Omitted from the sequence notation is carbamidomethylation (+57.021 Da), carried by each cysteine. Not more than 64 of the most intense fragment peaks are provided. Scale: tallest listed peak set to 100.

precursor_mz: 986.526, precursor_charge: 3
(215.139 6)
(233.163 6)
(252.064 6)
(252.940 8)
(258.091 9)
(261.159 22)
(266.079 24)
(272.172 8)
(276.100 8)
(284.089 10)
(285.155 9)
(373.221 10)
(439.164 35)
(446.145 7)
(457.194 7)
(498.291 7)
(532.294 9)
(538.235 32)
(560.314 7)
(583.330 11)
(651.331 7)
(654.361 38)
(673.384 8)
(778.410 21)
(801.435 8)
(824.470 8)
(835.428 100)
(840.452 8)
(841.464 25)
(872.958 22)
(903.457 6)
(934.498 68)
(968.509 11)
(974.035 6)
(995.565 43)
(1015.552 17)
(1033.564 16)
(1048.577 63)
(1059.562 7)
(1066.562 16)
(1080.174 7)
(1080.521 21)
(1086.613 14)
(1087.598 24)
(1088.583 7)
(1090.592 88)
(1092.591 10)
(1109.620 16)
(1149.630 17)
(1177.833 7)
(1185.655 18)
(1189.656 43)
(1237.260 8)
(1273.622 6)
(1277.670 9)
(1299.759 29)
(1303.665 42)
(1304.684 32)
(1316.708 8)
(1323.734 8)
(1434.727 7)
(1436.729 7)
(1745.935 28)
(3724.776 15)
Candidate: EKVEAVTIIETPPMMVVGVVGYIETPR
Reliability: 0.90
Runners-up: none
PTMs: none
Molecular formula: C133H221N31O40S2
Matched intensity: 34%
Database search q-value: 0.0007
Neutral mass: 2956.556 Da
Residues whose order the peaks leave open: E1-T11, P12-V16, Y22-E24, P26-R27
Peak identities:
272.172,y2+
373.221,y3+
457.194,internal PPMM
778.410,y6+
835.428,y7+
872.958,y16++
934.498,y8+
1015.552,y9-H2O+
1033.564,y9+
1090.592,y10+
1092.591,y20-NH3++
1189.656,y11+

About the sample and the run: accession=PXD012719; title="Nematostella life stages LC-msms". Taxon: Nematostella vectensis. Enzyme used for proteolysis: trypsin. The instrument in this experiment was Q Exactive. Fragment m/z values are singly charged equivalents where a charge could be assigned, and as recorded otherwise.